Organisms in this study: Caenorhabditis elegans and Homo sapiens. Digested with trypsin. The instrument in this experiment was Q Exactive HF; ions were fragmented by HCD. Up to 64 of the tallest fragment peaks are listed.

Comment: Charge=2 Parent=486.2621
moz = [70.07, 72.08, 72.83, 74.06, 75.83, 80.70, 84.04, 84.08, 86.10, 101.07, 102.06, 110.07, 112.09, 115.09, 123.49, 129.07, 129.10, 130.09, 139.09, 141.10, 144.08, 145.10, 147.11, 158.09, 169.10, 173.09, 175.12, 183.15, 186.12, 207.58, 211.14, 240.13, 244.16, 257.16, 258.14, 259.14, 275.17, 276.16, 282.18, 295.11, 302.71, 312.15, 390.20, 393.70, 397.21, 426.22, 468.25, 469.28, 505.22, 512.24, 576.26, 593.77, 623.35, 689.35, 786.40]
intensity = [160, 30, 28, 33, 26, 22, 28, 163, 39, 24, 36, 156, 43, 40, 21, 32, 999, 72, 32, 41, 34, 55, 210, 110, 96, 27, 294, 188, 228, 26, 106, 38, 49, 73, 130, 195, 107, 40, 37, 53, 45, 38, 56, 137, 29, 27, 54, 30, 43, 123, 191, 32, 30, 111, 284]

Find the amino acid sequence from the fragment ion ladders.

A precursor at m/z 486.2621 with charge 2+ means a neutral mass of 970.510 Da.

The y-ion series, read from the C-terminus, with a start of 19.018 (water plus a proton):
y1 147.11: +128.09 = K
y2 275.17: +128.06 = Q
y3 390.20: +115.03 = D
y4 505.22: +115.02 = D
y5 576.26: +71.04 = A
y6 689.35: +113.09 = L/I
y7 786.40: +97.05 = P
From the final y ion to the whole peptide (MH+): 185.12 = possibly G + K (order not shown)

The steps fix [185.12]PLADDQK, where a mass stands for residues that they leave open. Leu and Ile weigh the same, so both are written L.

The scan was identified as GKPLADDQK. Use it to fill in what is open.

- GK: calculated 185.116, observed 185.12
The whole peptide comes to 970.508 Da, against 970.510 measured.

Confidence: 99%
Assigned peaks: P immonium (70.07), Q-NH3 immonium (84.04), K-NH3 immonium (84.08), L/I immonium (86.10), Q immonium (101.07), y1-H2O (129.10), y1-NH3 (130.09), y1 (147.11), b2-NH3 (169.10), b2 (186.12), y2-H2O (257.16), y2-NH3 (258.14), y2 (275.17), internal-PLA (282.18), y3 (390.20), y7++ (393.70), internal-PLAD (397.21), y4 (505.22), internal-PLADD (512.24), y5 (576.26), y6 (689.35), y7 (786.40)